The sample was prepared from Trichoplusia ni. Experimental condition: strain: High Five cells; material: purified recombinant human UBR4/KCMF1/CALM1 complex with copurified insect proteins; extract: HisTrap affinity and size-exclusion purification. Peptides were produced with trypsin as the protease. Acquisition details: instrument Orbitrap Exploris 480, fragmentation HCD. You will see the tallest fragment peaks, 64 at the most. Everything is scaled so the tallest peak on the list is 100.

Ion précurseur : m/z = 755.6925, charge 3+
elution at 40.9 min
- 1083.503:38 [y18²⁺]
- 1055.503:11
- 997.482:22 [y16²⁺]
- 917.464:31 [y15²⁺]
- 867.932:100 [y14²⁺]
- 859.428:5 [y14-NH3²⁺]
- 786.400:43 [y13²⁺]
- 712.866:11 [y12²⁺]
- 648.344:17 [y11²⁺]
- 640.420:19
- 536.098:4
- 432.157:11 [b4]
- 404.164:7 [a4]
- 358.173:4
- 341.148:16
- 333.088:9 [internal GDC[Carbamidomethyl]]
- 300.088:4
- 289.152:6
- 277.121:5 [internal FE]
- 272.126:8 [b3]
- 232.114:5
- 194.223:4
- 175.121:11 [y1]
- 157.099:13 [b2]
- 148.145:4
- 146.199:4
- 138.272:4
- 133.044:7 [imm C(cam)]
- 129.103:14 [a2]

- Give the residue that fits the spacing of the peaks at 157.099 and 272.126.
  Difference 115.027, in line with aspartate (D) (residue mass 115.027).

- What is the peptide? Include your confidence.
  VGDC[Carbamidomethyl]VYFETSSTSPYQIRR (secure)

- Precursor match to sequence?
  The calculated m/z equals 755.6917; accordingly, the error equals +1.1 ppm.

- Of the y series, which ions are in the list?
  y1, y11, y12, y13, y14, y15, y16 and y18.